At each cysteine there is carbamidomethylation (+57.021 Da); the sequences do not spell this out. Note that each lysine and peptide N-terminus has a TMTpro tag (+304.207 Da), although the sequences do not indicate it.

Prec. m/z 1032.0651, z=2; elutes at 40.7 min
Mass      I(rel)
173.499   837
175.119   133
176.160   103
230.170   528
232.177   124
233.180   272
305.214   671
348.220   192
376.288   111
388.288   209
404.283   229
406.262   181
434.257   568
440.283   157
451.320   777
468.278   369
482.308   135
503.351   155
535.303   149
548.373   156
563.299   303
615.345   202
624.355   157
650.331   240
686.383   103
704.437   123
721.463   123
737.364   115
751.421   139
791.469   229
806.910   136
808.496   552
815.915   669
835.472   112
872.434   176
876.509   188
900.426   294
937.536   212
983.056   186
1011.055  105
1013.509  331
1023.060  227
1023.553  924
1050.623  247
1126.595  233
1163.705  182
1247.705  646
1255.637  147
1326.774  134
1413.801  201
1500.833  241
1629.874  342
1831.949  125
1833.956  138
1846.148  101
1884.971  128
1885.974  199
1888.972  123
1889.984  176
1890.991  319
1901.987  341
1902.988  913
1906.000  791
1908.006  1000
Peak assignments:
y1 451.320
y3 721.463
y4 808.496
y5 937.536
y6 1050.623
y7 1163.705
y8 1326.774
y9 1413.801
y10 1500.833
y11 1629.874
b1 434.257
b2 563.299
b3 650.331
b4 737.364
b5 900.426
b6 1013.509
b7 1126.595
b8 1255.637
b11++ 806.910
y3-NH3 704.437
y4-NH3 791.469
a1 406.262
a2 535.303
a5 872.434
precursor-H2O++ 1023.060
precursor-NH3++ 1023.553
tag ion 305.214
Ranking:
1. EESSYLLESNRK | 0.99
Modified residues: only the fixed ones; Molecular formula: C77[13C]14H149N19[15N]4O30; Calculated monoisotopic mass: 2062.1192 Da; Precursor error: -1.7 ppm; From protein: Protein RUFY3 (Rufy3, Q5FVJ0); Residues: 318-329; Protein's organism: Rattus norvegicus; Residues whose order the peaks leave open: N10-R11

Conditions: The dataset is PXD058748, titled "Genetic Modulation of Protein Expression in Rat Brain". The sample was taken from Rattus norvegicus. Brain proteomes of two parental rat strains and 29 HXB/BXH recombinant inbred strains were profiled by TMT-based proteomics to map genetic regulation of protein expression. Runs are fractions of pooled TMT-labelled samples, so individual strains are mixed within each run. The sample: material: whole brain. The protein sample was treated with trypsin for digestion. The measurements used Orbitrap Fusion as the mass spectrometer and HCD for fragmentation.